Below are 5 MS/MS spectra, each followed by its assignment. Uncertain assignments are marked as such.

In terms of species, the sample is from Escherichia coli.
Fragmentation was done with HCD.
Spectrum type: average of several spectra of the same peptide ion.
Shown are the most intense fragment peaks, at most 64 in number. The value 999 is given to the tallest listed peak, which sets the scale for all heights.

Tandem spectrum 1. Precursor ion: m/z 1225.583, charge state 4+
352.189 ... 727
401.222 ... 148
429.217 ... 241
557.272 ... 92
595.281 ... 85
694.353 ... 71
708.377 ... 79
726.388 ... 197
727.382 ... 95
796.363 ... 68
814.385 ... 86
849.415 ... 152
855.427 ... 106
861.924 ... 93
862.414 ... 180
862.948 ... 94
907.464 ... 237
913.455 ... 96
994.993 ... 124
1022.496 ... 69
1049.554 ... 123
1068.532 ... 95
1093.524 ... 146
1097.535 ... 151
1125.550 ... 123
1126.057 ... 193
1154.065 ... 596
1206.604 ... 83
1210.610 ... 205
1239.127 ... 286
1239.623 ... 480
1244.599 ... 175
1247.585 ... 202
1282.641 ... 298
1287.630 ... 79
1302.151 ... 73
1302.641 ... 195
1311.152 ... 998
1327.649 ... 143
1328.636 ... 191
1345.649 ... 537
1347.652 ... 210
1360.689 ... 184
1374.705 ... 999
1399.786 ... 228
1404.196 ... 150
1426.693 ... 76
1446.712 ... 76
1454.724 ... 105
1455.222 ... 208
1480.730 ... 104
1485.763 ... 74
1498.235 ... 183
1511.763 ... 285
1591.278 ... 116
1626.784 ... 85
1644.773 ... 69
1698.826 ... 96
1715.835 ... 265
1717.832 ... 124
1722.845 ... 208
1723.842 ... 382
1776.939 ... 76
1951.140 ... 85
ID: MSPLPTVEN[+0.9840]Q[+0.9840]FTPTTAWSTSVGSGIGN[+0.9840]FYSNLHPALADNVVYAADR (75%) or MSPLPTVEN[+0.9840]QFTPTTAWSTSVGSGIGN[+0.9840]FYSN[+0.9840]LHPALADNVVYAADR (15%)
Assigned peaks (top candidate):
352.189 ... 727 unassigned
401.222 ... 148 a4
429.217 ... 241 b4
557.272 ... 92 int PTTAW
595.281 ... 85 y5
694.353 ... 71 y6
708.377 ... 79 b7-H2O
726.388 ... 197 b7
727.382 ... 95 b7 iso1
796.363 ... 68 unassigned
814.385 ... 86 unassigned
849.415 ... 152 unassigned
855.427 ... 106 b8
861.924 ... 93 unassigned
862.414 ... 180 unassigned
862.948 ... 94 unassigned
907.464 ... 237 y8
913.455 ... 96 y17^2+
994.993 ... 124 y18^2+
1022.496 ... 69 y9
1049.554 ... 123 unassigned
1068.532 ... 95 y19^2+
1093.524 ... 146 y10
1097.535 ... 151 unassigned
1125.550 ... 123 unassigned
1126.057 ... 193 y20^2+
1154.065 ... 596 unassigned
1206.604 ... 83 y11
1210.610 ... 205 unassigned
1239.127 ... 286 unassigned
1239.623 ... 480 y23^2+
1244.599 ... 175 unassigned
1247.585 ... 202 unassigned
1282.641 ... 298 unassigned
1287.630 ... 79 unassigned
1302.151 ... 73 unassigned
1302.641 ... 195 y25-H2O^2+
1311.152 ... 998 unassigned
1327.649 ... 143 unassigned
1328.636 ... 191 unassigned
1345.649 ... 537 unassigned
1347.652 ... 210 unassigned
1360.689 ... 184 unassigned
1374.705 ... 999 y13
1399.786 ... 228 unassigned
1404.196 ... 150 unassigned
1426.693 ... 76 b13-H2O
1446.712 ... 76 y28-NH3^2+
1454.724 ... 105 unassigned
1455.222 ... 208 y28^2+
1480.730 ... 104 unassigned
1485.763 ... 74 unassigned
1498.235 ... 183 unassigned
1511.763 ... 285 y14
1591.278 ... 116 unassigned
1626.784 ... 85 unassigned
1644.773 ... 69 unassigned
1698.826 ... 96 unassigned
1715.835 ... 265 unassigned
1717.832 ... 124 b16
1722.845 ... 208 unassigned
1723.842 ... 382 unassigned
1776.939 ... 76 unassigned
1951.140 ... 85 unassigned

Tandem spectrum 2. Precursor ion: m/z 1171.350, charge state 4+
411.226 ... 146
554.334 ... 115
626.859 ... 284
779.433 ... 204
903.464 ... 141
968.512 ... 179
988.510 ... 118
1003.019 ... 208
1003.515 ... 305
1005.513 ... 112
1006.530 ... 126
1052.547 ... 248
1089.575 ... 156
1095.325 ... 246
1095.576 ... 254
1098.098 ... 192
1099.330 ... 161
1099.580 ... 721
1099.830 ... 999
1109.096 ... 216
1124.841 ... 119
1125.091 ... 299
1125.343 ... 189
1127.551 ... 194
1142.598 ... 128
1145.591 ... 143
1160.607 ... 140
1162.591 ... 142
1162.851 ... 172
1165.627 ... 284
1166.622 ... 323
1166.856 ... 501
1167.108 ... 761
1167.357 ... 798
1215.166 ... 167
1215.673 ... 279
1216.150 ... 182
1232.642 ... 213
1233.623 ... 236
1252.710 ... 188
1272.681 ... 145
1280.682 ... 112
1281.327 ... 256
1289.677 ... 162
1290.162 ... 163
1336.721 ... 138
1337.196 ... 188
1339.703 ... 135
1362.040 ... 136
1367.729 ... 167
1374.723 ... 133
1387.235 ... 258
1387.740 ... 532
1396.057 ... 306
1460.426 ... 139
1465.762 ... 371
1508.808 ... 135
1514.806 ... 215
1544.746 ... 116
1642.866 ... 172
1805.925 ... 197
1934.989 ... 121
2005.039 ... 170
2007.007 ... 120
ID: NATPITN[+0.9840]KFTNTSGFAN[+0.9840]KTQDVLLVAQYQFDFGLRPSIAYTK (40%) or N[+0.9840]ATPITNKFTNTSGFAN[+0.9840]KTQDVLLVAQYQFDFGLRPSIAYTK (20%) or NATPITN[+0.9840]KFTN[+0.9840]TSGFANKTQDVLLVAQYQFDFGLRPSIAYTK (20%) or N[+0.9840]ATPITNKFTN[+0.9840]TSGFANKTQDVLLVAQYQFDFGLRPSIAYTK (10%)
Assigned peaks (top candidate):
411.226 ... 146 y3
554.334 ... 115 unassigned
626.859 ... 284 y11^2+
779.433 ... 204 y7
903.464 ... 141 y15^2+
968.512 ... 179 unassigned
988.510 ... 118 b9
1003.019 ... 208 y17^2+
1003.515 ... 305 y17^2+ iso1
1005.513 ... 112 unassigned
1006.530 ... 126 unassigned
1052.547 ... 248 y18^2+
1089.575 ... 156 b10
1095.325 ... 246 unassigned
1095.576 ... 254 unassigned
1098.098 ... 192 unassigned
1099.330 ... 161 unassigned
1099.580 ... 721 unassigned
1099.830 ... 999 y39^4+
1109.096 ... 216 y19^2+
1124.841 ... 119 unassigned
1125.091 ... 299 y40^4+
1125.343 ... 189 y40^4+ iso1
1127.551 ... 194 b21^2+
1142.598 ... 128 unassigned
1145.591 ... 143 unassigned
1160.607 ... 140 y31^3+
1162.591 ... 142 unassigned
1162.851 ... 172 unassigned
1165.627 ... 284 y20^2+
1166.622 ... 323 unassigned
1166.856 ... 501 precursor-H2O^4+
1167.108 ... 761 precursor-NH3^4+
1167.357 ... 798 precursor-NH3^4+ iso1
1215.166 ... 167 y21^2+
1215.673 ... 279 y21^2+ iso1
1216.150 ... 182 unassigned
1232.642 ... 213 unassigned
1233.623 ... 236 b23^2+
1252.710 ... 188 y11
1272.681 ... 145 y22^2+
1280.682 ... 112 unassigned
1281.327 ... 256 y34^3+
1289.677 ... 162 unassigned
1290.162 ... 163 b24^2+
1336.721 ... 138 y23^2+
1337.196 ... 188 unassigned
1339.703 ... 135 b25^2+
1362.040 ... 136 unassigned
1367.729 ... 167 y12
1374.723 ... 133 unassigned
1387.235 ... 258 y24^2+
1387.740 ... 532 y24^2+ iso1
1396.057 ... 306 y37^3+
1460.426 ... 139 unassigned
1465.762 ... 371 unassigned
1508.808 ... 135 y26^2+
1514.806 ... 215 y13
1544.746 ... 116 unassigned
1642.866 ... 172 y14
1805.925 ... 197 y15
1934.989 ... 121 unassigned
2005.039 ... 170 y17
2007.007 ... 120 unassigned

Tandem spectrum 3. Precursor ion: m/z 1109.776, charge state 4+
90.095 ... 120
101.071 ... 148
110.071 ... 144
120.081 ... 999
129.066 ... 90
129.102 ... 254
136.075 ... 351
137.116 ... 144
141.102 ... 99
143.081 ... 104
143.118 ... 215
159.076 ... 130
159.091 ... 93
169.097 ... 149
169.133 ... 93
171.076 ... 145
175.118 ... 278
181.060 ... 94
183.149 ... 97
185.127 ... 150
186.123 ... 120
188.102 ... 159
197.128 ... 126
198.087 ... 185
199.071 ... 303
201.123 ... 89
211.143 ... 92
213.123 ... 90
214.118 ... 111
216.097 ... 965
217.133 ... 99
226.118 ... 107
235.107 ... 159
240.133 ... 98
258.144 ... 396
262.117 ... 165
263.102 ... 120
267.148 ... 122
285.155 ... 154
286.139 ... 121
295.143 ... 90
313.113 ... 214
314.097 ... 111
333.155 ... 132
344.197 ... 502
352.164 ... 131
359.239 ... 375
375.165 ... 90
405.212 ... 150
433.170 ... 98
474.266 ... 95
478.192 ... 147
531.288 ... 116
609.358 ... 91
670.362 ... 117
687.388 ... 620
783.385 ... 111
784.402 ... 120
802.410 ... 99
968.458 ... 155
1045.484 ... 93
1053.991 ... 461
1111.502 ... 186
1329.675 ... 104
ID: NTDFFGLVDGLNFAVQYQGKN[+0.9840]GNPSGEGFTSGVTNN[+0.9840]GRDALR (85%)
Theoretical neutral mass: 4435.0741 Da | Intensity explained: 73% | Stretches of unproven order: N1-T2, D3-F4, F5-K20, G22-N23, P24-E27, G28-N35, G37-R38, A40-L41
Assigned peaks:
90.095 ... 120 unassigned
101.071 ... 148 imm(Q)
110.071 ... 144 unassigned
120.081 ... 999 imm(F)
129.066 ... 90 unassigned
129.102 ... 254 unassigned
136.075 ... 351 imm(Y)
137.116 ... 144 unassigned
141.102 ... 99 unassigned
143.081 ... 104 unassigned
143.118 ... 215 unassigned
159.076 ... 130 unassigned
159.091 ... 93 unassigned
169.097 ... 149 unassigned
169.133 ... 93 unassigned
171.076 ... 145 unassigned
175.118 ... 278 y1
181.060 ... 94 unassigned
183.149 ... 97 unassigned
185.127 ... 150 int AL
186.123 ... 120 int GK
188.102 ... 159 a2
197.128 ... 126 unassigned
198.087 ... 185 b2-H2O
199.071 ... 303 b2-NH3
201.123 ... 89 int VT
211.143 ... 92 unassigned
213.123 ... 90 unassigned
214.118 ... 111 unassigned
216.097 ... 965 b2
217.133 ... 99 unassigned
226.118 ... 107 unassigned
235.107 ... 159 int DF-CO
240.133 ... 98 int GVT-H2O
258.144 ... 396 int GVT
262.117 ... 165 int NF
263.102 ... 120 int DF
267.148 ... 122 int FF-CO
285.155 ... 154 int GLN
286.139 ... 121 int DGL
295.143 ... 90 int FF
313.113 ... 214 b3-H2O
314.097 ... 111 b3-NH3
333.155 ... 132 int NFA
344.197 ... 502 y6^2+
352.164 ... 131 int FFG
359.239 ... 375 y3
375.165 ... 90 unassigned
405.212 ... 150 unassigned
433.170 ... 98 unassigned
474.266 ... 95 y4
478.192 ... 147 b4
531.288 ... 116 unassigned
609.358 ... 91 unassigned
670.362 ... 117 y6-NH3
687.388 ... 620 y6
783.385 ... 111 y15^2+
784.402 ... 120 y7-H2O
802.410 ... 99 y7
968.458 ... 155 y19^2+
1045.484 ... 93 y21-NH3^2+
1053.991 ... 461 y21^2+
1111.502 ... 186 y22^2+
1329.675 ... 104 unassigned

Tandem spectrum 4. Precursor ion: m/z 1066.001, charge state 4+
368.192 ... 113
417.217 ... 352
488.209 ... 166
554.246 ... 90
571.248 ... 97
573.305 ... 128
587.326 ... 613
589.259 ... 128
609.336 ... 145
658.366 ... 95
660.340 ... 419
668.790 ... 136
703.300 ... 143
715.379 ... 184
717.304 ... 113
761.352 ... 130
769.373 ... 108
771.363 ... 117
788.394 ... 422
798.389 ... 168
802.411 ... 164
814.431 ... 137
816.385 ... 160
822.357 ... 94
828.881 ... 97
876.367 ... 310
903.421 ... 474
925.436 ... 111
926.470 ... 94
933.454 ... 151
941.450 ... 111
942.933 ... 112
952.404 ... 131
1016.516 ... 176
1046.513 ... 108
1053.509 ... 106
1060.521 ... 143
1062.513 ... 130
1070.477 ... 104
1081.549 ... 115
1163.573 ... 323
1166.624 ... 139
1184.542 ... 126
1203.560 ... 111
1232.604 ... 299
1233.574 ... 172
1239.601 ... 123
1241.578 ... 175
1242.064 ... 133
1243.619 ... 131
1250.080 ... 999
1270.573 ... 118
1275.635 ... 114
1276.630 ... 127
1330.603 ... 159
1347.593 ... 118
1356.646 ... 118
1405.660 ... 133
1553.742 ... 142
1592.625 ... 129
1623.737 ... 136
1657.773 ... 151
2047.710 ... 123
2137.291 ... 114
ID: NASLGEMITN[+0.9840]LSGMGVSVPN[+0.9840]GFATTADAFNQFLDQSGVNQR (85%)
Theoretical neutral mass: 4259.9740 Da | Intensity explained: 43% | Stretches of unproven order: N1-M7, T9-V18, P19-F29, N30-Q31, G37-V38, N39-R41
Assigned peaks:
368.192 ... 113 b4-H2O
417.217 ... 352 y3
488.209 ... 166 int PN[+0.9840]GFA
554.246 ... 90 b6-H2O
571.248 ... 97 unassigned
573.305 ... 128 y5
587.326 ... 613 unassigned
589.259 ... 128 int PN[+0.9840]GFAT
609.336 ... 145 unassigned
658.366 ... 95 unassigned
660.340 ... 419 y6
668.790 ... 136 unassigned
703.300 ... 143 b7
715.379 ... 184 unassigned
717.304 ... 113 unassigned
761.352 ... 130 unassigned
769.373 ... 108 unassigned
771.363 ... 117 y7-NH3
788.394 ... 422 y7
798.389 ... 168 b8-H2O
802.411 ... 164 unassigned
814.431 ... 137 unassigned
816.385 ... 160 b8
822.357 ... 94 unassigned
828.881 ... 97 unassigned
876.367 ... 310 unassigned
903.421 ... 474 y8
925.436 ... 111 unassigned
926.470 ... 94 unassigned
933.454 ... 151 unassigned
941.450 ... 111 unassigned
942.933 ... 112 unassigned
952.404 ... 131 unassigned
1016.516 ... 176 y9
1046.513 ... 108 unassigned
1053.509 ... 106 unassigned
1060.521 ... 143 unassigned
1062.513 ... 130 unassigned
1070.477 ... 104 unassigned
1081.549 ... 115 unassigned
1163.573 ... 323 y10
1166.624 ... 139 unassigned
1184.542 ... 126 unassigned
1203.560 ... 111 unassigned
1232.604 ... 299 unassigned
1233.574 ... 172 unassigned
1239.601 ... 123 unassigned
1241.578 ... 175 y23-NH3^2+
1242.064 ... 133 y23-NH3^2+ iso1
1243.619 ... 131 unassigned
1250.080 ... 999 y23^2+
1270.573 ... 118 unassigned
1275.635 ... 114 unassigned
1276.630 ... 127 unassigned
1330.603 ... 159 unassigned
1347.593 ... 118 unassigned
1356.646 ... 118 unassigned
1405.660 ... 133 y12
1553.742 ... 142 unassigned
1592.625 ... 129 unassigned
1623.737 ... 136 unassigned
1657.773 ... 151 unassigned
2047.710 ... 123 unassigned
2137.291 ... 114 unassigned

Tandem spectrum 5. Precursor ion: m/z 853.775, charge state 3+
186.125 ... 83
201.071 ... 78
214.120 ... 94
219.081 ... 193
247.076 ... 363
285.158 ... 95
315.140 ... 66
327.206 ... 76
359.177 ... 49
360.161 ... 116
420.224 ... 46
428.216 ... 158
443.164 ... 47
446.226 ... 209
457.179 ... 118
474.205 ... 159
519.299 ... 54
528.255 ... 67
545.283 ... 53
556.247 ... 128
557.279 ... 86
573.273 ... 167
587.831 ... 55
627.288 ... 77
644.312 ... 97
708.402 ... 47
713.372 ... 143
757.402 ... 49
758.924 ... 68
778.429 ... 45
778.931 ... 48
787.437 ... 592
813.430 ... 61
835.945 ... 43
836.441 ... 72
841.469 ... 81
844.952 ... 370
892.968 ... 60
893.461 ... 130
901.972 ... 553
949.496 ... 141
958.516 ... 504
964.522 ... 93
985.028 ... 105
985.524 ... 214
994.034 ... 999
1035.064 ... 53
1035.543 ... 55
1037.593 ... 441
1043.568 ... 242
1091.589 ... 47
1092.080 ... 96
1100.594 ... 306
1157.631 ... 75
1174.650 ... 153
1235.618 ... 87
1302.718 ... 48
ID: N[+0.9840]MINVALNN[+0.9840]GTLQHPVKGVHTGSR (98%)
Theoretical neutral mass: 2558.3024 Da | Intensity explained: 88% | Stretches of unproven order: N1-M2, P15-V16, G18-V19, T21-R24
Assigned peaks:
186.125 ... 83 int KG
201.071 ... 78 unassigned
214.120 ... 94 int NV
219.081 ... 193 a2
247.076 ... 363 b2
285.158 ... 95 int NVA
315.140 ... 66 unassigned
327.206 ... 76 int INV
359.177 ... 49 int MIN
360.161 ... 116 b3
420.224 ... 46 y4
428.216 ... 158 unassigned
443.164 ... 47 unassigned
446.226 ... 209 unassigned
457.179 ... 118 b4-NH3
474.205 ... 159 b4
519.299 ... 54 y10^2+
528.255 ... 67 unassigned
545.283 ... 53 a5
556.247 ... 128 b5-NH3
557.279 ... 86 y5
573.273 ... 167 b5
587.831 ... 55 y11^2+
627.288 ... 77 b6-NH3
644.312 ... 97 b6
708.402 ... 47 y13^2+
713.372 ... 143 y7
757.402 ... 49 b7
758.924 ... 68 y14^2+
778.429 ... 45 y15-H2O^2+
778.931 ... 48 y15-NH3^2+
787.437 ... 592 y15^2+
813.430 ... 61 unassigned
835.945 ... 43 y16-H2O^2+
836.441 ... 72 y16-NH3^2+
841.469 ... 81 y8
844.952 ... 370 y16^2+
892.968 ... 60 y17-H2O^2+
893.461 ... 130 y17-NH3^2+
901.972 ... 553 y17^2+
949.496 ... 141 unassigned
958.516 ... 504 y18^2+
964.522 ... 93 unassigned
985.028 ... 105 y19-H2O^2+
985.524 ... 214 y19-NH3^2+
994.034 ... 999 y19^2+
1035.064 ... 53 y20-NH3^2+
1035.543 ... 55 unassigned
1037.593 ... 441 y10
1043.568 ... 242 y20^2+
1091.589 ... 47 y21-H2O^2+
1092.080 ... 96 y21-NH3^2+
1100.594 ... 306 y21^2+
1157.631 ... 75 y11-NH3
1174.650 ... 153 y11
1235.618 ... 87 unassigned
1302.718 ... 48 y12